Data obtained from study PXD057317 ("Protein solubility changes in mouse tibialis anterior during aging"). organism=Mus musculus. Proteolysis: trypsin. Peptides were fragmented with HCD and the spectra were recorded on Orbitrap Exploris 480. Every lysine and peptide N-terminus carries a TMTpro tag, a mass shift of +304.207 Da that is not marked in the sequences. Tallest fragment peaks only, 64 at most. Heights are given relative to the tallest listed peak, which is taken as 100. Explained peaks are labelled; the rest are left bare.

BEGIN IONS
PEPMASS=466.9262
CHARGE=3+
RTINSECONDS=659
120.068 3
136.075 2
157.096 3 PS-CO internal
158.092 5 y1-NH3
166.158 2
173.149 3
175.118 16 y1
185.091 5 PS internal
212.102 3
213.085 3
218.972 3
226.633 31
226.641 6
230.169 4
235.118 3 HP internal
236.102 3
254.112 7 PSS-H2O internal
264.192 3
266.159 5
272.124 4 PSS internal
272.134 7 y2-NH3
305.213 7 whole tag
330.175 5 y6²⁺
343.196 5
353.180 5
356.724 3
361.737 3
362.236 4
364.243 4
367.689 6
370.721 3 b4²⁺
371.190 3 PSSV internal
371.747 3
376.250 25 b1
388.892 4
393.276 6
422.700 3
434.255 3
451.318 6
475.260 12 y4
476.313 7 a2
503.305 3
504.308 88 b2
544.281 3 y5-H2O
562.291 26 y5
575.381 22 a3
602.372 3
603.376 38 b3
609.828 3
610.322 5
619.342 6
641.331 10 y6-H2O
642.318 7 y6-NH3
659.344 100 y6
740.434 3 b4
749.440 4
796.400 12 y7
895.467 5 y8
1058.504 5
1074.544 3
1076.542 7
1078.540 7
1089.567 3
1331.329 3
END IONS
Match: AQVHPSSVNR [0.90]
Calculated monoisotopic mass: 1397.7700 Da
Matched intensity: 71%
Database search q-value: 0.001
Protein: ATP-dependent RNA helicase DHX29 (Dhx29, Q6PGC1)
Observed mass: 1397.757 Da